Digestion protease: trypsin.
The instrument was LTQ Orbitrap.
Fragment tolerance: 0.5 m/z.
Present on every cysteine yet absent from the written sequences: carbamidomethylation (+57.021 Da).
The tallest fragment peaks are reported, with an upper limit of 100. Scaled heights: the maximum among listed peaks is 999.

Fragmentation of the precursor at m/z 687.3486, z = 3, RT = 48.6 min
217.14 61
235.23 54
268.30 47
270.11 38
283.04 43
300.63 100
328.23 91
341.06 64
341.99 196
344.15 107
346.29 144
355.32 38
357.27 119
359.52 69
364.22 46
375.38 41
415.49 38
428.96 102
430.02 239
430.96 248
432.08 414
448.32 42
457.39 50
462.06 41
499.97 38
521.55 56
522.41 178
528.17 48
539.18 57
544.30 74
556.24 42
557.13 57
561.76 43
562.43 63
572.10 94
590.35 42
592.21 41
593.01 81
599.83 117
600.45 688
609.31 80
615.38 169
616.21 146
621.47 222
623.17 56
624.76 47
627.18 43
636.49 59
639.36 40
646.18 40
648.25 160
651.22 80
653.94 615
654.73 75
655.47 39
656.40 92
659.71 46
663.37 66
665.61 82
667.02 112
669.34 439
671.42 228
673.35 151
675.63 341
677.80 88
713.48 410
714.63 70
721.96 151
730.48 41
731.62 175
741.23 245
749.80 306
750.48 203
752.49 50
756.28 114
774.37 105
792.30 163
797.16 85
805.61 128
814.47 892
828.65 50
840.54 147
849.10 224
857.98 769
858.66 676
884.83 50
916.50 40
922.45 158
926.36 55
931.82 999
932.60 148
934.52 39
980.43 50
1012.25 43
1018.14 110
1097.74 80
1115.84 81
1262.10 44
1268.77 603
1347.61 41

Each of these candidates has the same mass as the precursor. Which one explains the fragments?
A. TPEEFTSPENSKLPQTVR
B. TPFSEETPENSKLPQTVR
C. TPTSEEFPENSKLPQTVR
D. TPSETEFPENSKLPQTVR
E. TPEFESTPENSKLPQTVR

B, that is, TPFSEETPENSKLPQTVR. Matched ions (b and y): 15 for A, 18 for B, 13 for C, 14 for D and 14 for E.

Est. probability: 99%
Ions assigned: 375.38: y3 | 600.45: y5 | 300.63: y5^2+ | 713.48: y6 | 1268.77: y11 | 749.80: y13^2+ | 814.47: y14^2+ | 857.98: y15^2+ | 931.82: y16^2+ | 621.47: y16^3+ | 653.94: y17^3+ | 346.29: b3 | 562.43: b5 | 792.30: b7 | 1347.61: b12 | 805.61: y14-H2O^2+ | 849.10: y15-H2O^2+ | 328.23: b3-H2O | 544.30: b5-H2O | 673.35: b6-H2O | 774.37: b7-H2O | 665.61: b12-H2O^2+ | 721.96: b13-H2O^2+ | 357.27: y3-H2O or y6^2+ | 714.63: y6 M+1